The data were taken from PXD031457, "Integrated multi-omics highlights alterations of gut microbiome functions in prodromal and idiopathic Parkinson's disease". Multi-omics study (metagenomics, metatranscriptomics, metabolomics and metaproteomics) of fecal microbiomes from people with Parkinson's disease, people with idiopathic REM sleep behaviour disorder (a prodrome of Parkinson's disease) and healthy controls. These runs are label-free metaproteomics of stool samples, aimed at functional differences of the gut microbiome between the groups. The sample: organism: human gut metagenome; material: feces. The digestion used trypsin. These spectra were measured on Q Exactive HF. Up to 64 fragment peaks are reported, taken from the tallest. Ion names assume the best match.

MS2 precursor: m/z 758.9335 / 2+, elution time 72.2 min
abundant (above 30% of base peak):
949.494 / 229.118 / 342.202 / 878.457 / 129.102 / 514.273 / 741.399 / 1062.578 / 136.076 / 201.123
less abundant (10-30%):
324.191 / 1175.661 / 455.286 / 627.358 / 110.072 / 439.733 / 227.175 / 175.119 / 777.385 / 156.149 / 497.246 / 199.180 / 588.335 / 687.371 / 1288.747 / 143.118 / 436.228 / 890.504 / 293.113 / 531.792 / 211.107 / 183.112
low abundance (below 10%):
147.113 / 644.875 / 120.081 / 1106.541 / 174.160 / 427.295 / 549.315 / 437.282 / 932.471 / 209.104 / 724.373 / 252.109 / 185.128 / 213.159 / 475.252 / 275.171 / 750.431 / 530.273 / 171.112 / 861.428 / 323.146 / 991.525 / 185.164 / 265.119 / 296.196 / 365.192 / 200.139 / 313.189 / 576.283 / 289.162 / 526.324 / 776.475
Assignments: 949.49 [y8]; 229.12 [b2]; 342.20 [b3]; 878.46 [y7]; 514.27 [y4]; 741.40 [y6]; 1062.58 [y9]; 201.12 [a2]; 324.19 [b3-H2O]; 1175.66 [y10]; 455.29 [b4]; 627.36 [y5]; 110.07 [imm H]; 439.73 [y7²⁺]; 227.18 [internal-LL]; 175.12 [y1]; 497.25 [y4-NH3]; 199.18 [internal-LL-CO]; 588.34 [y10²⁺]; 1288.75 [y11]; 436.23 [internal-LAHN]; 890.50 [b8]; 531.79 [y9²⁺]; 211.11 [b2-H2O]; 644.88 [y11²⁺]; 932.47 [y8-NH3]; 209.10 [internal-AH]; 724.37 [y6-NH3]; 252.11 [internal-HN]; 185.13 [internal-LA]; 213.16 [internal-VL]; 475.25 [y8²⁺]; 861.43 [y7-NH3]; 323.15 [internal-AHN]; 185.16 [internal-VL-CO]; 365.19 [internal-HNL]; 289.16 [y2]
Call: EVLLLAHNLPQNR
Reliability: high, 99%
Elemental formula: C67H113N21O19; Precursor error: +0.2 ppm; Intensity explained: 74%; Bonds covered: 10 of 12; Neutral mass: 1515.852 Da